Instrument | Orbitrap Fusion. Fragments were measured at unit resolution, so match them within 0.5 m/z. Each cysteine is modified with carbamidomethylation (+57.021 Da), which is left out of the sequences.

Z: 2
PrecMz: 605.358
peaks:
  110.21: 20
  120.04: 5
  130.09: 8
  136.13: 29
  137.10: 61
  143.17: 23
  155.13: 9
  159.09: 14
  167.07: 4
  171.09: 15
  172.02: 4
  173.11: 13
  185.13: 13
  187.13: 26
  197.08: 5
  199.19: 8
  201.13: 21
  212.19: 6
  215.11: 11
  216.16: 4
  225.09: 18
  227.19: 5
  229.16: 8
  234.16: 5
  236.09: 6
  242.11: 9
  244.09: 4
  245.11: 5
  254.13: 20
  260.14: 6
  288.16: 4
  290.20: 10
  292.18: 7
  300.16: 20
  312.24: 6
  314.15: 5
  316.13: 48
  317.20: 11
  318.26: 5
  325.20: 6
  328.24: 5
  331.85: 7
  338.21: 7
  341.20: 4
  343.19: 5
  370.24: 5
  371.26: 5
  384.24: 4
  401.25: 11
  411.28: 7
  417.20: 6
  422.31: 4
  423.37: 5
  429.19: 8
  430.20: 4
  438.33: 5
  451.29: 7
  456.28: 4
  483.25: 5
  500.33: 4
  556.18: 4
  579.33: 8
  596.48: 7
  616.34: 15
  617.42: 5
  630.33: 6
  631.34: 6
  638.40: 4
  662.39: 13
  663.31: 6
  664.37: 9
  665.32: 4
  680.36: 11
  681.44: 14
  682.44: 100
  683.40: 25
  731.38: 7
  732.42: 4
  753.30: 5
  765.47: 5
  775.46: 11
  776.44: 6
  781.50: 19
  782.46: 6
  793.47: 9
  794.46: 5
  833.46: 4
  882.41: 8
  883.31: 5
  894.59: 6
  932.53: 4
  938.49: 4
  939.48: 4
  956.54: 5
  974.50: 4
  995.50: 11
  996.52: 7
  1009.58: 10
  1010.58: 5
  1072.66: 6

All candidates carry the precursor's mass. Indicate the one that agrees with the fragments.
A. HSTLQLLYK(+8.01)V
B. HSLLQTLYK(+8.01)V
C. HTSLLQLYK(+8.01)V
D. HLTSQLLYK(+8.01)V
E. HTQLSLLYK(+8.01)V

HSLLQTLYK(+8.01)V, choice B.

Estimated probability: 0.99
What each peak is: 136.13 imm. Y; 197.08 a(2); 225.09 b(2); 254.13 y(2); 290.20 b(5)^2+; 316.13 y(5)^2+; 338.21 b(3); 417.20 y(3); 451.29 b(4); 579.33 b(5); 662.39 b(6)-18; 680.36 b(6); 775.46 b(7)-18; 793.47 b(7); 794.46 b(7) isotope; 938.49 b(8)-18; 939.48 b(8)-17; 956.54 b(8); 1072.66 y(9)